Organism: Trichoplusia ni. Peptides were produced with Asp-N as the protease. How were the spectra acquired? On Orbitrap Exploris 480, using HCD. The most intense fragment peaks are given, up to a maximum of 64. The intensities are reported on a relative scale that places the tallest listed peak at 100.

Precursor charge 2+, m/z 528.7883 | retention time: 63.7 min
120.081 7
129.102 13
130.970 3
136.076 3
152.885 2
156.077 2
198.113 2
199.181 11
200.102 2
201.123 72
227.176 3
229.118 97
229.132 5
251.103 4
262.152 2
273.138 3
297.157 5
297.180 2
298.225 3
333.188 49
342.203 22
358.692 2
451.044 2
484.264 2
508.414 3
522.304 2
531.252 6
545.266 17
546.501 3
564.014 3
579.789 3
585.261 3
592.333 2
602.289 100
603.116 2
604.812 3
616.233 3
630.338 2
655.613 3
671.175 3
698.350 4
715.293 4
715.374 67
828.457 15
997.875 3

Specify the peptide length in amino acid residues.
The peptide has 10 residues.

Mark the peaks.
  199.181 int(LL-CO)
  201.123 a2
  227.176 int(LL)
  229.118 b2
  229.132 y2-NH3
  273.138 y5++
  333.188 y3
  342.203 b3
  484.264 b9++
  545.266 y5
  585.261 y6-NH3
  602.289 y6
  698.350 y7-NH3
  715.374 y7
  828.457 y8

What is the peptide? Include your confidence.
DLLIGPDSRA
Est. probability: 0.99
Could also be: none in contention

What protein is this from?
Rho GTPase-activating protein 190 isoform X1 (LOC113498072, A0A7E5VZJ4), residues 1018 to 1027.

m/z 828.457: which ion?
The peak at m/z 828.457 comes from y8, that is, the last 8 residues (LIGPDSRA), charge 1+.

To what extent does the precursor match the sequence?
Since the calculated m/z is 528.7878, the error works out to +0.9 ppm.

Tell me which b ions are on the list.
b2, b3 and b9.